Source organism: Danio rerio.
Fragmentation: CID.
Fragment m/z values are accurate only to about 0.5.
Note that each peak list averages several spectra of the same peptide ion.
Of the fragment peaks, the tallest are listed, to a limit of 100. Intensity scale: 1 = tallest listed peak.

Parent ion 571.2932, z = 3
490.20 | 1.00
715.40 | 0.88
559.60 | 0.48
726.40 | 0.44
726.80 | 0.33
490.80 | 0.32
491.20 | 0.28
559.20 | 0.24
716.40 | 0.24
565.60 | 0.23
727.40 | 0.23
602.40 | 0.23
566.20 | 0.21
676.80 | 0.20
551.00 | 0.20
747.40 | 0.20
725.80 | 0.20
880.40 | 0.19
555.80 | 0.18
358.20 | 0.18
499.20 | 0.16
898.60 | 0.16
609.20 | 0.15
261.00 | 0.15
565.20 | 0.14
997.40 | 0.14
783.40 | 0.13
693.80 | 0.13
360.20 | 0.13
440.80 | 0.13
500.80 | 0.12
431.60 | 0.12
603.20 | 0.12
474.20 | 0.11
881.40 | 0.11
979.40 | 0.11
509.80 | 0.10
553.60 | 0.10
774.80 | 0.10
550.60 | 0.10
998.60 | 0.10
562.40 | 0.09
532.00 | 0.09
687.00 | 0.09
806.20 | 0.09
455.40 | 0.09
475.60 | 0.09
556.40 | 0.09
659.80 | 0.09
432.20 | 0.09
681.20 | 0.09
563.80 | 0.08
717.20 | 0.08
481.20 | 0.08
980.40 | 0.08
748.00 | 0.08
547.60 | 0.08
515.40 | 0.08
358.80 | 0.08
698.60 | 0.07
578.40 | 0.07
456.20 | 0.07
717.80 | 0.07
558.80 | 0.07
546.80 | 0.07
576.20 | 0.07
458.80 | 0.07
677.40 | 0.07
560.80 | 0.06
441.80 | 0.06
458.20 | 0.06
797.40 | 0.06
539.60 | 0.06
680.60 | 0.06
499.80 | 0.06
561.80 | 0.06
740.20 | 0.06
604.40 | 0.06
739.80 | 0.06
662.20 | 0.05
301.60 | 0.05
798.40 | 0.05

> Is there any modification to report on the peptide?
No, nothing to report.

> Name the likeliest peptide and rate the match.
FAAGDFSTTVIQNVNK, probability 99%

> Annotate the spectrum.
y2 at 261.00, y3 at 360.20, y4 at 474.20, y5 at 602.40, y6 at 715.40, y8(2+) at 458.20, y14(2+) at 747.40, b6 at 609.20, b10 at 997.40, b10(2+) at 499.20, b11(2+) at 555.80, b13(2+) at 676.80, b14(2+) at 726.40, b10-H2O(2+) at 490.20, b11-H2O(2+) at 546.80, b15(2+) or y15(2+) at 783.40, p-H2O(3+) at 565.60, y6 M+1 at 716.40, b10 M+1 at 998.60

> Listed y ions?
y2, y3, y4, y5, y6, y8 and y14.

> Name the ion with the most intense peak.
The m/z 490.20 peak is b10-H2O(2+), meaning the first 10 residues (FAAGDFSTTV), charge 2+ after loss of water.

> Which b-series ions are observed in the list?
b6, b10, b11, b13 and b14.